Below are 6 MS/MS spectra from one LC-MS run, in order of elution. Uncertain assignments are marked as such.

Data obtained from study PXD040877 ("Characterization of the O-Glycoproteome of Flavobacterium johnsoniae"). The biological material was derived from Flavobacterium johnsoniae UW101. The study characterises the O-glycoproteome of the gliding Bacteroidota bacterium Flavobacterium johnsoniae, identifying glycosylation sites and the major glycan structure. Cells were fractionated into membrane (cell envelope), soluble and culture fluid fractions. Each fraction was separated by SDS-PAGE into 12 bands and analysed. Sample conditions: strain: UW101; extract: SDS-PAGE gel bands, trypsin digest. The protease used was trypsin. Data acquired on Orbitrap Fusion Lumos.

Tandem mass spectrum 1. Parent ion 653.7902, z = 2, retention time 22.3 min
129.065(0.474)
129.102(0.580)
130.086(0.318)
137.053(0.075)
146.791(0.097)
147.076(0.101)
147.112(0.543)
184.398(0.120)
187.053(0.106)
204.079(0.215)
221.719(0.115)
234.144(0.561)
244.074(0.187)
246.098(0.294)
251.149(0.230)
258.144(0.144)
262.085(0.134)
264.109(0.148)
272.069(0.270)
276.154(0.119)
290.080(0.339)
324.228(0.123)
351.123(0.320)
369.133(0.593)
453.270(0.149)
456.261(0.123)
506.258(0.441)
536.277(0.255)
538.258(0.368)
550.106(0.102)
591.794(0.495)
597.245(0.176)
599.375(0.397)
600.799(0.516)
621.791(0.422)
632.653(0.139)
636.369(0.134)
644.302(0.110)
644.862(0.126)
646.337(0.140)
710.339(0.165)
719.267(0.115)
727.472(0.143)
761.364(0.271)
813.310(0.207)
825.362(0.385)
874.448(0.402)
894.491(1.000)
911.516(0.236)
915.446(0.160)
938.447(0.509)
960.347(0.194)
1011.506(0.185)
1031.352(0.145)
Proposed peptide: GC[Propionamide]HLDSEM[Oxidation]ISK
Reliability: 0.75
Annotation:
y1-H2O	129.102
y1-NH3	130.086
y1	147.112
a2	204.079
y2	234.144
b3-H2O	351.123
b3	369.133
y9-CH4SO^2	506.258
y9^2	538.258
b5	597.245
prec-CH4SO^2	621.791
y6-CH4SO	646.337
y6	710.339
y7-CH4SO	761.364
b7	813.310
y7	825.362
y8-CH4SO	874.448
y8	938.447
b8	960.347
y9-CH4SO	1011.506

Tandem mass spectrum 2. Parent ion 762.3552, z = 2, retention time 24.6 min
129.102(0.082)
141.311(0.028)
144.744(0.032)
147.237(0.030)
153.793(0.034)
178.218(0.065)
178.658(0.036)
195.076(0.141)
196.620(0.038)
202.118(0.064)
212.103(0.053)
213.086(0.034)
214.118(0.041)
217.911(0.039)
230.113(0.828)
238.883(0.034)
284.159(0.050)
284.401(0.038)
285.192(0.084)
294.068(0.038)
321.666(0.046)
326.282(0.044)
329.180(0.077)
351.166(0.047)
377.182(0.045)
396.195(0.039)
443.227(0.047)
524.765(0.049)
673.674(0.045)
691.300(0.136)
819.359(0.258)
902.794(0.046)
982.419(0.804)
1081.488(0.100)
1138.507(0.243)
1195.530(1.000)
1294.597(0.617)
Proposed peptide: TQVGGVYQN[Ammonia-loss]SSSTGR
Reliability: 0.65
Annotation:
a2	202.118
b2-H2O	212.103
b2-NH3	213.086
internal-VGG	214.118
b2	230.113
b3	329.180
internal-GGVY	377.182
b5	443.227
y7	691.300
y8	819.359
y9	982.419
y10	1081.488
y11	1138.507
y12	1195.530
y13	1294.597

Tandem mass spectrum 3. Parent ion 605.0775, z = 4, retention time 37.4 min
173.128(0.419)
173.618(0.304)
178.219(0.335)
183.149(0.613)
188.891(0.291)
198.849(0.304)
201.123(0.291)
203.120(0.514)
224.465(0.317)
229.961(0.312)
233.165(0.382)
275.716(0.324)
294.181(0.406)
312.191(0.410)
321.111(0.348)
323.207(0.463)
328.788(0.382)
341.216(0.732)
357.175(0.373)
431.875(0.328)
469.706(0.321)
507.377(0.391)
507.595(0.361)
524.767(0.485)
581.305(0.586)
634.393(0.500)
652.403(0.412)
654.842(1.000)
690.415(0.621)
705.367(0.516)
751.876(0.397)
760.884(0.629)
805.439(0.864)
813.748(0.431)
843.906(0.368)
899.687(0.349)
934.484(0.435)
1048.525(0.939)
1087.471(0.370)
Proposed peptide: QIVPITVEQTFINEN[Deamidated]GKKETK
Reliability: 0.90
Chemical formula: C107H177N27O36
Annotation:
internal-TV-CO	173.128
internal-TV	201.123
internal-PIT-H2O	294.181
internal-PIT	312.191
b3-H2O	323.207
b3	341.216
internal-VEQ	357.175
y9^2	524.767
y10^2	581.305
b6-H2O	634.393
b6	652.403
y11^2	654.842
y6	690.415
y12^2	705.367
y13-NH3^2	760.884
y7	805.439
y8	934.484
y9	1048.525

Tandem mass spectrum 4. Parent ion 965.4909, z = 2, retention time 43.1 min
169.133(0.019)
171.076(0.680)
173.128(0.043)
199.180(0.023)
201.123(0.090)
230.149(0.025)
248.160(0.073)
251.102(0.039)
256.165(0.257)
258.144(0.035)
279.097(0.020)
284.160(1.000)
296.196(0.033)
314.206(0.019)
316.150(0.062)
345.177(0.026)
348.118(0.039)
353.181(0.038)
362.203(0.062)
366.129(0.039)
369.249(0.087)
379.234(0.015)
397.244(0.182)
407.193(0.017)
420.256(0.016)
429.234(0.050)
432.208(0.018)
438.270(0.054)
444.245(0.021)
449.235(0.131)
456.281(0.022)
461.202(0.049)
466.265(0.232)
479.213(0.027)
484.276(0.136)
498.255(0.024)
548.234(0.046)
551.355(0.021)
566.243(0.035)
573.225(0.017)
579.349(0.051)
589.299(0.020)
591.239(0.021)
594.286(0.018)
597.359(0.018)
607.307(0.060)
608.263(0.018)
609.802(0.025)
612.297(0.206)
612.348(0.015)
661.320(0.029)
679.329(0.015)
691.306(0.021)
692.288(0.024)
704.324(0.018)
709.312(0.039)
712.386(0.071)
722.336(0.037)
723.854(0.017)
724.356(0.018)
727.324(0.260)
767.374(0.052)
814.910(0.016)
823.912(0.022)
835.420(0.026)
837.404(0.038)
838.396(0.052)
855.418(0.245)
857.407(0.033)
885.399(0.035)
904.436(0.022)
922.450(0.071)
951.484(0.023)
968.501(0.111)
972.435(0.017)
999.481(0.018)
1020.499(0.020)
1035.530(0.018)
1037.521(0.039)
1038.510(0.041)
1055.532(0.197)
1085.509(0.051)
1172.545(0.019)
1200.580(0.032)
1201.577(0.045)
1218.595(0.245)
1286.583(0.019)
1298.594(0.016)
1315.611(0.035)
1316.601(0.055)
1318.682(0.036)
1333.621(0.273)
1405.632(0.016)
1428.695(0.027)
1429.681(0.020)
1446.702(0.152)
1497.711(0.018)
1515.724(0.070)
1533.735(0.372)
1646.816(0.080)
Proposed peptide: [Delta:H(2)C(2)]-SGLISLDYSIKDYSNTK
Reliability: 0.85
Annotation:
b2	171.076
internal-IS-CO	173.128
internal-IS	201.123
y2-H2O	230.149
y2	248.160
internal-YS	251.102
a3	256.165
internal-DY	279.097
b3	284.160
internal-LIS-H2O	296.196
internal-LIS	314.206
internal-SLD	316.150
y3-NH3	345.177
internal-DYS-H2O	348.118
y3	362.203
internal-DYS	366.129
a4	369.249
b4-H2O	379.234
b4	397.244
internal-KDY	407.193
internal-ISLD	429.234
y4-NH3	432.208
internal-SIKD	444.245
y4	449.235
a5	456.281
b5-H2O	466.265
internal-SLDY	479.213
b5	484.276
b6-H2O	579.349
y5-H2O	594.286
b6	597.359
y10^2	609.802
y5	612.297
y6-H2O	709.312
b7	712.386
y12^2	723.854
y12^2 M+1	724.356
y6	727.324
y13^2	767.374
y14-H2O^2	814.910
y14^2	823.912
y7-H2O	837.404
y7-NH3	838.396
y7	855.418
y8-NH3	951.484
y8	968.501
y9-H2O	1037.521
y9-NH3	1038.510
y9	1055.532
y10-H2O	1200.580
y10-NH3	1201.577
y10	1218.595
y11-H2O	1315.611
y11-NH3	1316.601
b12	1318.682
y11	1333.621
y12-H2O	1428.695
y12-NH3	1429.681
y12	1446.702
y13-H2O	1515.724
y13	1533.735
y14	1646.816

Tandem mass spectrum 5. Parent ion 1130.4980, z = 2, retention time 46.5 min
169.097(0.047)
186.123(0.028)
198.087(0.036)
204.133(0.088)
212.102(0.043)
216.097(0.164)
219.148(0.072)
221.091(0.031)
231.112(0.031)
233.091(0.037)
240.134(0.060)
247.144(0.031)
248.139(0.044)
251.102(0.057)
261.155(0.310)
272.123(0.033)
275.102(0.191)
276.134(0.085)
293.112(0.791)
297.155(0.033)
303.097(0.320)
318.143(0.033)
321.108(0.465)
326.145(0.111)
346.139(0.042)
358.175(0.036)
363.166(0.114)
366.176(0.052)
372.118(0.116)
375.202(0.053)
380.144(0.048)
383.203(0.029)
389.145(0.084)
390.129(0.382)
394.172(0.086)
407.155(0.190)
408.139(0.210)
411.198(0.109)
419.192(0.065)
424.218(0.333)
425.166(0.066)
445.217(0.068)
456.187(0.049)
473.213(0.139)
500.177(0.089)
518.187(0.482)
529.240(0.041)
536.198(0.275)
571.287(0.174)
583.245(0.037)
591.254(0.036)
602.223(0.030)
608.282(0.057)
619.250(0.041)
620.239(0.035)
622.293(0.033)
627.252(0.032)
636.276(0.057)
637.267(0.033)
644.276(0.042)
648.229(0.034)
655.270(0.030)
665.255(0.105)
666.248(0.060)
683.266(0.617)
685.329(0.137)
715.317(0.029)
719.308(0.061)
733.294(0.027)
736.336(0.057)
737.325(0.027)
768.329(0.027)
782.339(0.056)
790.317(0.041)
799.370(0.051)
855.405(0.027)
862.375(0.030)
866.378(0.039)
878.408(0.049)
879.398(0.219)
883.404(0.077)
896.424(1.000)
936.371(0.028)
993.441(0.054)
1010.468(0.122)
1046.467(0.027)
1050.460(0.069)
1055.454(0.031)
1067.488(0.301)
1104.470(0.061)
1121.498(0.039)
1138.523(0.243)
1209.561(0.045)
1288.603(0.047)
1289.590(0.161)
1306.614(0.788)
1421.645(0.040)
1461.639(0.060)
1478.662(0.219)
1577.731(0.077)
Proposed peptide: [Acetyl]-DYSQFVGDPAAGNPNNFYGGK
Reliability: 0.90
Chemical formula: C101H138N26O34
Annotation:
internal-PA	169.097
y2-H2O	186.123
internal-SQ-H2O	198.087
y2	204.133
internal-NP	212.102
internal-SQ	216.097
internal-FV-CO	219.148
internal-YG	221.091
internal-YS-H2O	233.091
internal-PAA	240.134
internal-FV	247.144
internal-QF-CO	248.139
internal-YS	251.102
y3	261.155
internal-VGD	272.123
internal-QF	276.134
a2	293.112
internal-PAAG	297.155
b2-H2O	303.097
b2	321.108
internal-NPN	326.145
internal-SQF	363.166
internal-QFV	375.202
a3	380.144
b3-H2O	390.129
b3	408.139
internal-PAAGN	411.198
internal-FVGD	419.192
y4	424.218
internal-PNNF	473.213
b4-H2O	518.187
b4	536.198
y5	571.287
internal-PNNFY	636.276
a5	655.270
b5-H2O	665.255
b5	683.266
y6	685.329
b6	782.339
y7	799.370
y8-NH3	879.398
y8	896.424
b8-H2O	936.371
y9-NH3	993.441
y9	1010.468
y10-NH3	1050.460
y10	1067.488
b10-H2O	1104.470
prec-H2O^2	1121.498
y11	1138.523
y12	1209.561
y13-NH3	1289.590
y13	1306.614
y14	1421.645
y15	1478.662
y16	1577.731

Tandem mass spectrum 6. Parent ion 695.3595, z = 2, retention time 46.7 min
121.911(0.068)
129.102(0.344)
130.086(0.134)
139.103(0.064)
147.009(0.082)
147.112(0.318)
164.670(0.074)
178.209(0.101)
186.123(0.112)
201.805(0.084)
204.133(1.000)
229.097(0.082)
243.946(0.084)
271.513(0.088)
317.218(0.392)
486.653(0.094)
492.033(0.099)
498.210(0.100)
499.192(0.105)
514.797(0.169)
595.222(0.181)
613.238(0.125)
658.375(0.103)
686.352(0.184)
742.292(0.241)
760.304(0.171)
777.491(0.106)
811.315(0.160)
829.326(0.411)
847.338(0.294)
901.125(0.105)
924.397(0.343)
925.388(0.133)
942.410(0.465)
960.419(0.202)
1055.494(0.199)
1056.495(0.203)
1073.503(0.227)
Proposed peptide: [Acetyl]-FGDHNFSILIGK
Reliability: 0.80
Annotation:
y1-H2O	129.102
y1-NH3	130.086
y1	147.112
y2-H2O	186.123
y2	204.133
b2-H2O	229.097
y3	317.218
b4	499.192
y9^2	514.797
b5-H2O	595.222
b5	613.238
prec-H2O^2	686.352
b6-H2O	742.292
b6	760.304
y7	777.491
b7-H2O	829.326
b7	847.338
b8-H2O	942.410
b8	960.419
b9-H2O	1055.494
b9-H2O M+1	1056.495
b9	1073.503